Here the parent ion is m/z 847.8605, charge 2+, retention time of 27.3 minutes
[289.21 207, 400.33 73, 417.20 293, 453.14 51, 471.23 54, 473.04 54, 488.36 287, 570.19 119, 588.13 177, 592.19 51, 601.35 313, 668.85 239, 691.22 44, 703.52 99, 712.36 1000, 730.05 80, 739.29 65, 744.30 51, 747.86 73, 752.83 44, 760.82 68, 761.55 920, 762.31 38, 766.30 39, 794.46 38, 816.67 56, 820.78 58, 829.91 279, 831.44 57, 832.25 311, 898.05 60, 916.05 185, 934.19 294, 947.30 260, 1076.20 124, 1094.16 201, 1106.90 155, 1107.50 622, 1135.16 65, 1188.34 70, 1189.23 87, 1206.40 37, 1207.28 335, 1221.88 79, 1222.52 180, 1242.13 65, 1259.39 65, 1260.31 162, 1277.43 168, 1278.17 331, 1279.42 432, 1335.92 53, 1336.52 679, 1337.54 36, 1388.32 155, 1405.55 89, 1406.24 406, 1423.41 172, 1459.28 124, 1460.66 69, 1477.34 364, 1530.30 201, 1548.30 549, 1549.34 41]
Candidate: GDVSGGDC(cam)DAC(cam)LAQAAK, probability 99%
Share of listed intensity explained: 84%
Precursor neutral mass: 1693.706 Da
Peak identities: 289.21 = y3; 417.20 = y4; 488.36 = y5; 601.35 = y6; 832.25 = y8; 947.30 = y9; 1107.50 = y10; 1222.52 = y11; 1279.42 = y12; 1336.52 = y13; 668.85 = y13 2+; 1423.41 = y14; 712.36 = y14 2+; 473.04 = b6; 588.13 = b7; 934.19 = b10; 1094.16 = b11; 1207.28 = b12; 1278.17 = b13; 1406.24 = b14; 1477.34 = b15; 1548.30 = b16; 471.23 = y5-NH3; 744.30 = y7-NH3; 1405.55 = y14-H2O; 752.83 = y15-H2O 2+; 570.19 = b7-H2O; 730.05 = b8-H2O; 916.05 = b10-H2O; 1076.20 = b11-H2O; 1189.23 = b12-H2O; 1260.31 = b13-H2O; 1388.32 = b14-H2O; 1459.28 = b15-H2O; 1530.30 = b16-H2O; 761.55 = y7 or y15 2+; 1337.54 = y13 isotope; 1549.34 = b16 isotope

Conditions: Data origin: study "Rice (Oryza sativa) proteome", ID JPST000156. Source organism: Oryza sativa. Conditions of this sample: material: undifferentiated cultured cells; extract: tryptic digest; fraction: SCX flow-through. Peptides were produced with trypsin as the protease. The instrument was LTQ Orbitrap, and the fragmentation method was CID. MS2 resolution: low (0.5 m/z tolerance).